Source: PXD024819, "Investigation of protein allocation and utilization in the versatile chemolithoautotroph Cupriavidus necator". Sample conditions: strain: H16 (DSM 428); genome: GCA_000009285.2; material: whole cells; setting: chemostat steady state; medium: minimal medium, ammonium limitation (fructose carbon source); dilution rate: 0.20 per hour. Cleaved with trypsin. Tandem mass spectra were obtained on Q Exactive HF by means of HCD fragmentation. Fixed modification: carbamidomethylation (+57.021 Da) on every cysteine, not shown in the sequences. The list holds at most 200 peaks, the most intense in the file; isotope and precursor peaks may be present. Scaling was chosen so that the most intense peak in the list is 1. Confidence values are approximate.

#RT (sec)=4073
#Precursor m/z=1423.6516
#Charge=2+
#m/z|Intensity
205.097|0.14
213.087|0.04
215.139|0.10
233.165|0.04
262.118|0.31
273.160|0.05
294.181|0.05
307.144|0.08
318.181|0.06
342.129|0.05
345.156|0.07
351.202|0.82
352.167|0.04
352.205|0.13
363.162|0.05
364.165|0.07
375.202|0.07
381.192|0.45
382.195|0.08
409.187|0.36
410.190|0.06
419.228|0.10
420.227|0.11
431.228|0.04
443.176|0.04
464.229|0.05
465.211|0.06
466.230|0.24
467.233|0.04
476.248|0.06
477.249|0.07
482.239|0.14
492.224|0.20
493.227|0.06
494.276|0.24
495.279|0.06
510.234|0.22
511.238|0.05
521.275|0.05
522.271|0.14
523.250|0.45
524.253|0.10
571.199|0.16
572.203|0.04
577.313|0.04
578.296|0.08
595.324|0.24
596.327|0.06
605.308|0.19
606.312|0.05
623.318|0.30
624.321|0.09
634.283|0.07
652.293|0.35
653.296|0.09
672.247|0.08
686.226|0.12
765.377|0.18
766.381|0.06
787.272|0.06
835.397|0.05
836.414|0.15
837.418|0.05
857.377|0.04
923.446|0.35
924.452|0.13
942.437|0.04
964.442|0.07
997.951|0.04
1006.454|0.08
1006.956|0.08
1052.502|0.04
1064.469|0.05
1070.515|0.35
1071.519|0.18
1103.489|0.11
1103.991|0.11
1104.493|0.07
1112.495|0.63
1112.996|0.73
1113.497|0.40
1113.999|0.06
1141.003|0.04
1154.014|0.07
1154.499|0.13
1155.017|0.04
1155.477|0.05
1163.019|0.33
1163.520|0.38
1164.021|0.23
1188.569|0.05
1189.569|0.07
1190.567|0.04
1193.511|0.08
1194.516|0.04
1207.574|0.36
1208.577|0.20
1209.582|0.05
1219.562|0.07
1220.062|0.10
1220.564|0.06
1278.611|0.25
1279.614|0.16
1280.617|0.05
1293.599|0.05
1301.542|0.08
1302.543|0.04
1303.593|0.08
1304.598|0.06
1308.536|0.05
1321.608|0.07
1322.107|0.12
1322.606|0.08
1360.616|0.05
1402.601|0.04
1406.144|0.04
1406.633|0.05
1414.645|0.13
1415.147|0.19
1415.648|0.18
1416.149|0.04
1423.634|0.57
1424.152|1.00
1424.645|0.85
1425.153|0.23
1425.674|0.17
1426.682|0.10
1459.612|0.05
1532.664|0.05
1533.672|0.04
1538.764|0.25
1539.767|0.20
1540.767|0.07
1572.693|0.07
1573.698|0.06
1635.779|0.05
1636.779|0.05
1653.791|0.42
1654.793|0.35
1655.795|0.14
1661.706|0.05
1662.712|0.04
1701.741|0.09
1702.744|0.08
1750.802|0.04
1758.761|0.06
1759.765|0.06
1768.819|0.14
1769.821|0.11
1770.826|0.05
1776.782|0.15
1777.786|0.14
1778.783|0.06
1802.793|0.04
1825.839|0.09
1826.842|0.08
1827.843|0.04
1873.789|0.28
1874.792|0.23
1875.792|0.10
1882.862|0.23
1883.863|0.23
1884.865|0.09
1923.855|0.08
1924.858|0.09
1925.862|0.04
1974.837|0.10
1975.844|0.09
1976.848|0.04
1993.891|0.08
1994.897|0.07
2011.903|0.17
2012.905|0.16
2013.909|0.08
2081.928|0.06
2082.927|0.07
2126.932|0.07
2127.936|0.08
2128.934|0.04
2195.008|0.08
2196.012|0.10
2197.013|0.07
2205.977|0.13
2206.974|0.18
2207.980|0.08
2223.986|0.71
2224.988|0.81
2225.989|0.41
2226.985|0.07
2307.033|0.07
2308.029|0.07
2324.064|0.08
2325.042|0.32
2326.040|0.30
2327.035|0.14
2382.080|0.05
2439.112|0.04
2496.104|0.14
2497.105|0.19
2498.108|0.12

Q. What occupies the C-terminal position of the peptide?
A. K, that is, lysine.

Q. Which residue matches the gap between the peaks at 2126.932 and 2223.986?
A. The peaks are 97.054 apart, matching proline (P) with residue mass 97.053.

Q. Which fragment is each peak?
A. 294.181 y2, 351.202 y3, 466.230 y4, 523.250 y5, 652.293 y6, 765.377 y7, 836.414 y8, 923.446 y9, 1070.515 y10, 1207.574 y11, 1278.611 y12, 1425.674 y13, 1538.764 y14, 1653.791 y15, 1768.819 y16, 1825.839 y17, 1882.862 y18, 2011.903 y19, 1006.454 y19(2+), 2126.932 y20, 2223.986 y21, 1112.495 y21(2+), 2325.042 y22, 1163.019 y22(2+), 1219.562 y23(2+), 1321.608 y25(2+), 205.097 b2, 262.118 b3, 409.187 b4, 522.271 b5, 623.318 b6, 835.397 b8, 964.442 b9, 1193.511 b12, 1308.536 b13, 1776.782 b17, 1923.855 b18, 2081.928 b20, 2195.008 b21, 2324.064 b22, 2496.104 b24, 634.283 y6-18, 1052.502 y10-18, 1189.569 y11-18, 1635.779 y15-18, 1750.802 y16-18, 997.951 y19-17(2+), 2205.977 y21-18, 1103.489 y21-18(2+), 1154.499 y22-17(2+), 605.308 b6-18, 1758.761 b17-18, 2307.033 b22-17, 1154.014 b22-17(2+), 381.192 a4, 494.276 a5, 595.324 a6, 1414.645 precursor-18(2+), 213.087 PD internal, 215.139 IT internal, 318.181 GFI internal, 342.129 PDE internal, 352.167 FGF internal, 419.228 GFIT internal, 443.176 TPDE internal, 571.199 PDEGGN(+0.98) internal, 352.205 y3 13C, 382.195 a4 13C, 410.190 b4 13C, 467.233 y4 13C, 495.279 a5 13C, 524.253 y5 13C, 572.203 PDEGGN(+0.98) internal 13C, 596.327 a6 13C, 606.312 b6-18 13C, 624.321 b6 13C, 653.296 y6 13C, 766.381 y7 13C, 837.418 y8 13C, 924.452 y9 13C, 1006.956 y19(2+) 13C, 1071.519 y10 13C, 1103.991 y21-18(2+) 13C, 1104.493 y21-18(2+) 13C2, 1112.996 y21(2+) 13C, 1113.497 y21(2+) 13C2, 1113.999 y21(2+) 13C3, 1163.520 y22(2+) 13C, 1164.021 y22(2+) 13C2, 1190.567 y11-18 13C, 1194.516 b12 13C, 1208.577 y11 13C, 1209.582 y11 13C2, 1220.062 y23(2+) 13C, 1220.564 y23(2+) 13C2, 1279.614 y12 13C, 1280.617 y12 13C2, 1322.107 y25(2+) 13C, 1322.606 y25(2+) 13C2, 1415.147 precursor-18(2+) 13C, 1415.648 precursor-18(2+) 13C2, 1416.149 precursor-18(2+) 13C3, 1426.682 y13 13C, 1539.767 y14 13C, 1540.767 y14 13C2, 1636.779 y15-18 13C, 1654.793 y15 13C, 1655.795 y15 13C2, 1759.765 b17-18 13C, 1769.821 y16 13C, 1770.826 y16 13C2, 1777.786 b17 13C, 1778.783 b17 13C2, 1826.842 y17 13C, 1827.843 y17 13C2, 1883.863 y18 13C, 1884.865 y18 13C2, 1924.858 b18 13C, 1925.862 b18 13C2, 2012.905 y19 13C, 2013.909 y19 13C2, 2082.927 b20 13C, 2127.936 y20 13C, 2128.934 y20 13C2, 2196.012 b21 13C, 2197.013 b21 13C2, 2206.974 y21-18 13C, 2207.980 y21-18 13C2, 2224.988 y21 13C, 2225.989 y21 13C2, 2226.985 y21 13C3, 2308.029 b22-17 13C, 2326.040 y22 13C, 2327.035 y22 13C2, 2497.105 b24 13C, 2498.108 b24 13C2

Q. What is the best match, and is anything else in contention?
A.
#1 GFGFITPDEGGN(+0.98)DLFAHFSAIEGN(+0.98)GFK (prob. 0.99)

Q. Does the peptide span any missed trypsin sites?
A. Missed sites: 0.

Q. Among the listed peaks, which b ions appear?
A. b2, b3, b4, b5, b6, b8, b9, b12, b13, b17, b18, b20, b21, b22 and b24.